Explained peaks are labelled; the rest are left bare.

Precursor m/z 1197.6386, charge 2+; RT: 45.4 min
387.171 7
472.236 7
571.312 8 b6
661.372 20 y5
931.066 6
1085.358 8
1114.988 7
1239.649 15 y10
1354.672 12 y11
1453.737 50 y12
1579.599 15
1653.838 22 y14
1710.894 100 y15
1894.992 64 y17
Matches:
#1 VSEAIALGTVVDTYNSLPEFLR (prob. 90%)
Mods: none
Molecular formula: C108H172N26O35
Monoisotopic mass: 2393.2478 Da
Precursor error: +6.2 ppm
Neutral mass: 2393.263 Da

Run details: Source species: Arabidopsis thaliana. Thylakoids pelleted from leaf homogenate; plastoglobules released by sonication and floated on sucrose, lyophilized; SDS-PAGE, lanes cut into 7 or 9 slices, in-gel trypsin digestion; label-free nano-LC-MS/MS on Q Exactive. The sample: strain: Col-0; time: 2.5 weeks growth; medium: soil, 16 hour photoperiod. The sample was digested using trypsin. Recorded on Q Exactive.